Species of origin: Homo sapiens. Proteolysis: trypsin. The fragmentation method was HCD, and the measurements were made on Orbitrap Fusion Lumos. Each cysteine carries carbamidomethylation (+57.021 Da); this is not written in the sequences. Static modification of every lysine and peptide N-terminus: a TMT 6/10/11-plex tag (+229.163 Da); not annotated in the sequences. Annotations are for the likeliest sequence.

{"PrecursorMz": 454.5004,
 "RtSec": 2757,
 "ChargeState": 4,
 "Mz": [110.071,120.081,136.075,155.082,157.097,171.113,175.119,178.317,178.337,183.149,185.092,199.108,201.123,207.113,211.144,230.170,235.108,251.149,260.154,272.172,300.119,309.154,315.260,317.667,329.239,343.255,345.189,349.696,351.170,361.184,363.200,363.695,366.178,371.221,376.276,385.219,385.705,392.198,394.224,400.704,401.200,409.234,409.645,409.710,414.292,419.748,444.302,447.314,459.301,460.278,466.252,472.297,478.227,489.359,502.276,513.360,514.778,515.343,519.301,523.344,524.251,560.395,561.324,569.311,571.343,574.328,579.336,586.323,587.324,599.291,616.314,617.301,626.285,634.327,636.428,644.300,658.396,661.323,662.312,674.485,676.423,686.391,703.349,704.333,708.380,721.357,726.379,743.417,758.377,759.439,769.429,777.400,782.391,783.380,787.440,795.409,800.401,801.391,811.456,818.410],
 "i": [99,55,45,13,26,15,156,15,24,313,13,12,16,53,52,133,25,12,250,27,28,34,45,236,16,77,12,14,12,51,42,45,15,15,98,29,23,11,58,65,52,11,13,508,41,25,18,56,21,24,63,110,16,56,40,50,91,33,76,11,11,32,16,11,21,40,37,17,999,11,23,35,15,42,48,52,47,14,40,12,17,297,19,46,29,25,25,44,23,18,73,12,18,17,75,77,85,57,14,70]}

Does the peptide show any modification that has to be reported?
Negative.

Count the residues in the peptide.
It has 14 residues.

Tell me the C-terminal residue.
That is arginine (R).

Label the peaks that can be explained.
y1+	175.119
y4+	519.301
y4++	260.154
y5+	634.327
y5++	317.667
y6+	721.357
y6++	361.184
y7+	818.410
y7++	409.710
y8++	466.252
y9++	514.778
b1+	343.255
b2+	472.297
b3+	587.324
b4+	686.391
b5+	787.440
y4-NH3+	502.276
y4-H2O++	251.149
y5-H2O+	616.314
y5-NH3+	617.301
y5-NH3++	309.154
y6-H2O+	703.349
y6-NH3+	704.333
y7-H2O+	800.401
y7-NH3+	801.391
y7-H2O++	400.704
y7-NH3++	401.200
b3-H2O+	569.311
b5-H2O+	769.429
a1+	315.260
a2+	444.302
a4+	658.396
internal-PS-CO	157.097
internal-TP-CO	171.113
internal-PI-CO	183.149
internal-PS	185.092
internal-TP	199.108
internal-VT	201.123
internal-PI	211.144
internal-PSD	300.119
internal-STR	345.189
internal-PSDSTR	644.300
cleaved tag	230.170

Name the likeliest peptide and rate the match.
IEDVTPIPSDSTRR
Certainty: high, 99%